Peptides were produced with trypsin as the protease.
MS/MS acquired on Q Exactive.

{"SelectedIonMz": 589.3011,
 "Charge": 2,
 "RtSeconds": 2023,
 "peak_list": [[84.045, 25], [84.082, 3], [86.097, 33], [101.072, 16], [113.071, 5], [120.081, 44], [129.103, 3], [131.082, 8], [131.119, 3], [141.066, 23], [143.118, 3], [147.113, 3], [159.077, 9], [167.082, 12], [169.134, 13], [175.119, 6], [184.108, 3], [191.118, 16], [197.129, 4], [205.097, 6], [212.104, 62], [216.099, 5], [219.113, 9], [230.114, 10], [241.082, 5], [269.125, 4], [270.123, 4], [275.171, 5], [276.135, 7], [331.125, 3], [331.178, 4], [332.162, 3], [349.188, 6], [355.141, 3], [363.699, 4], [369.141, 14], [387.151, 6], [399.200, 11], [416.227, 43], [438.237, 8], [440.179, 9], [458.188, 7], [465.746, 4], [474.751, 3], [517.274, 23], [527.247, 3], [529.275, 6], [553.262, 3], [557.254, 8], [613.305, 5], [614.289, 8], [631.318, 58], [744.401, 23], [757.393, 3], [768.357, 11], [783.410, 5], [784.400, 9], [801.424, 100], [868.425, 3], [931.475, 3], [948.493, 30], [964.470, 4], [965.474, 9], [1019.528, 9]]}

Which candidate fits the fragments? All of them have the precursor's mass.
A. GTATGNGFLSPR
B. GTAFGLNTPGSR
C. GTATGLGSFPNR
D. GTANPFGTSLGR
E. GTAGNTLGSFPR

B - GTAFGLNTPGSR. Matches among the b and y ions: 6 for A, 11 for B, 6 for C, 6 for D and 6 for E.

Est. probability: 0.99
Peak annotations: {"y1": 175.119, "y4": 416.227, "y5": 517.274, "y6": 631.318, "y7": 744.401, "y8": 801.424, "y9": 948.493, "y9++": 474.751, "y10": 1019.528, "b2": 159.077, "b3": 230.114, "y4-NH3": 399.200, "y6-H2O": 613.305, "y6-NH3": 614.289, "y7-H2O++": 363.699, "y8-H2O": 783.410, "y8-NH3": 784.400, "y9-H2O++": 465.746, "b2-H2O": 141.066, "b3-H2O": 212.104, "b6-H2O": 529.275, "a2": 131.082, "AF-CO internal": 191.118, "FG internal": 205.097, "NT internal": 216.099, "AF internal": 219.113, "AFG internal": 276.135, "imm L/I": 86.097, "imm F": 120.081}
Probably mixed in: EEQAVLQPVSQDYGAK [z=3] - y1 147.113, y3 275.171, b3 387.151, y4 438.237, b4 458.188, y5 553.262, b5 557.254, y7 768.357, y9 964.470